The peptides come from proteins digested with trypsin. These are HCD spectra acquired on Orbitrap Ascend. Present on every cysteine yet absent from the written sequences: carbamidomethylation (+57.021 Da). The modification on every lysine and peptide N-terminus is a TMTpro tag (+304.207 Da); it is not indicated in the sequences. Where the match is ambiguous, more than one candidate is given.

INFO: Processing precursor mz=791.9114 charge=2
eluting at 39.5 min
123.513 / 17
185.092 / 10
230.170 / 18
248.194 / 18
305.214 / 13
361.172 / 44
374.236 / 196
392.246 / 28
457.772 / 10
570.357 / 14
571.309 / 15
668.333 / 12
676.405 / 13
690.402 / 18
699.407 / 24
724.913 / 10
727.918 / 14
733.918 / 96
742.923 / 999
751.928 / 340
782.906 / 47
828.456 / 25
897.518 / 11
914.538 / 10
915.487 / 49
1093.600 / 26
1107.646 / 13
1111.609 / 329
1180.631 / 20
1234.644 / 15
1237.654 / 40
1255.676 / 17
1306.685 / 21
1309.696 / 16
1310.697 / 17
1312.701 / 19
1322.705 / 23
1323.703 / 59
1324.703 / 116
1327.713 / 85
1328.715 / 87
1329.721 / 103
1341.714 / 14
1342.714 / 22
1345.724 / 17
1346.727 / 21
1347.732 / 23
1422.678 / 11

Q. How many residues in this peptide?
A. Its length is 12 residues.

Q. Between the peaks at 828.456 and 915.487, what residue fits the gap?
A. For a gap of 87.031, the match is serine (S), with residue mass 87.032.

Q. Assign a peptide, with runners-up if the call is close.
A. S(ph)PVSTRPLPSAS
Confidence: 99%

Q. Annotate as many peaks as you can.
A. 185.092 = internal PS, 305.214 = cleaved tag, 361.172 = y(4), 457.772 = b(6)-H3PO4(2+), 570.357 = b(3)-H3PO4, 571.309 = y(6), 668.333 = b(3), 690.402 = b(11)-H3PO4(2+), 742.923 = parent-H3PO4(2+), 782.906 = parent-H2O(2+), 828.456 = y(8), 914.538 = b(6)-H3PO4, 915.487 = y(9), 1093.600 = y(11)-H2O, 1111.609 = y(11)

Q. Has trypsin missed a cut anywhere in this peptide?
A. There are none.

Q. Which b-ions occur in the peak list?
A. b3.

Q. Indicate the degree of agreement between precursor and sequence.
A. Theoretical m/z 791.9117; mass error -0.4 ppm.

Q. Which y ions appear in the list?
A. y4, y6, y8, y9 and y11.